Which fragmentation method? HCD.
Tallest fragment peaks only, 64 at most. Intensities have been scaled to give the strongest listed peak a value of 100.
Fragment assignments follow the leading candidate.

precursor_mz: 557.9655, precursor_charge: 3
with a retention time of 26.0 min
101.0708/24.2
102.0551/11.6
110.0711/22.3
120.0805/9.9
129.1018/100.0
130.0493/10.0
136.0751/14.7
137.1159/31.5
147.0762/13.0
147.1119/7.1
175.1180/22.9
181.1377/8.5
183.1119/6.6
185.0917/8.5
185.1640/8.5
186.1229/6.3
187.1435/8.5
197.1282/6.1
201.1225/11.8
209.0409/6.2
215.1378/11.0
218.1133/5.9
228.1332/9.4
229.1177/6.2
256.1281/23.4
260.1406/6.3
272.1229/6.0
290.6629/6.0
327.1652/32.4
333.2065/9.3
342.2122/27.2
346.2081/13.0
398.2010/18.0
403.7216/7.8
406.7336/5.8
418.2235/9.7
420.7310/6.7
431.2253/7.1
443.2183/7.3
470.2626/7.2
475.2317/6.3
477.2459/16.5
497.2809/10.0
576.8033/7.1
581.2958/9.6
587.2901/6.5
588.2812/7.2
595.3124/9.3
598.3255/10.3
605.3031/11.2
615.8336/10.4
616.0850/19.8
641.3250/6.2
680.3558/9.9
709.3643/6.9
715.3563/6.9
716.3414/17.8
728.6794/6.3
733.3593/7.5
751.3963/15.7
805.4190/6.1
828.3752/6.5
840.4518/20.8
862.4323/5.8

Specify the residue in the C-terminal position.
Residue: glutamine (Q).

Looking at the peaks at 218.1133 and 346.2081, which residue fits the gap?
Observed 128.0948, residue mass 128.0950, matched to lysine (K).

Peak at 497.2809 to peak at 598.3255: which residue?
The gap amounts to 101.0446; the matching residue is threonine (T) at residue mass 101.0477.

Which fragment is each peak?
101.07 is imm Q; 102.06 is imm E; 130.05 is y1-NH3; 147.08 is y1; 218.11 is y2; 290.66 is b5-H2O^2+; 346.21 is y3; 420.73 is b7^2+; 470.26 is b8^2+; 477.25 is y4; 497.28 is b4; 581.30 is b5-NH3; 588.28 is y5-NH3; 598.33 is b5; 605.30 is y5; 716.34 is y6-NH3; 733.36 is y6; 840.45 is b7

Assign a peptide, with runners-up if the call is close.
RKPDTIEVQQMKAQ
Estimated probability: 0.99

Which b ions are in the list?
b4, b5, b7 and b8.

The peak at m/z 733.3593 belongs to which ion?
The identity of the m/z 733.3593 peak is y6: the last 6 residues (QQMKAQ), charge 1+.